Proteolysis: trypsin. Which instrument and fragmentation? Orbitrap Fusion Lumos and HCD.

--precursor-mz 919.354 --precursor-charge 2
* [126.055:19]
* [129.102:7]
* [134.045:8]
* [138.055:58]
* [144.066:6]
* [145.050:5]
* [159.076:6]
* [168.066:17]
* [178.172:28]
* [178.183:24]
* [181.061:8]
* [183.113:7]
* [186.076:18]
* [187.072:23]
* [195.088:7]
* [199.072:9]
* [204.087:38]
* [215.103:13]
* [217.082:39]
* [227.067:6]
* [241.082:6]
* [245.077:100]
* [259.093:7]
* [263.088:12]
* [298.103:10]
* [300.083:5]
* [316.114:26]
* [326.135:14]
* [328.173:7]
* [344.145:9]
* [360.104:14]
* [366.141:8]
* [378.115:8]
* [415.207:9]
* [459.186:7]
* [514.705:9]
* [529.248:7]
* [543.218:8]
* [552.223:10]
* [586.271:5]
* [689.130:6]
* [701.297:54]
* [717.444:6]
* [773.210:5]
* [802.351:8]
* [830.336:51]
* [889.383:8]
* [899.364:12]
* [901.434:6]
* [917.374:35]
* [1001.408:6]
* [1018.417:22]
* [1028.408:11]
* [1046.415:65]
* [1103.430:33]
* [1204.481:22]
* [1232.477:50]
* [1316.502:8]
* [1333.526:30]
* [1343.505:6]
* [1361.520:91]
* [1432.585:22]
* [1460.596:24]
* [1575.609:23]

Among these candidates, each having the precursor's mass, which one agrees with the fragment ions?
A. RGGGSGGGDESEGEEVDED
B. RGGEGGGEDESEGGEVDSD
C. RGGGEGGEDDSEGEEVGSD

RGGGSGGGDESEGEEVDED, listed as A.

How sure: 0.99
Peak annotations: {"134.05": "y1", "159.08": "int(EG-CO)", "187.07": "int(EG)", "199.07": "int(ES-H2O)", "215.10": "int(VD)", "217.08": "int(ES)", "241.08": "int(EE-H2O)", "245.08": "y2-H2O", "259.09": "int(EE)", "263.09": "y2", "298.10": "int(EGE-H2O)", "316.11": "int(EGE)", "326.14": "int(EVD-H2O)", "328.17": "b4", "344.15": "int(EVD)", "360.10": "y3-H2O", "378.12": "y3", "415.21": "b5", "459.19": "b11++", "514.71": "b12-H2O++", "529.25": "b7", "543.22": "b13-H2O++", "552.22": "b13++", "586.27": "b8", "701.30": "b9", "830.34": "b10", "899.36": "b11-H2O", "917.37": "b11", "1018.42": "a12", "1028.41": "b12-H2O", "1046.42": "b12", "1103.43": "b13", "1204.48": "a14", "1232.48": "b14", "1333.53": "a15", "1343.51": "b15-H2O", "1361.52": "b15", "1460.60": "b16", "1575.61": "b17"}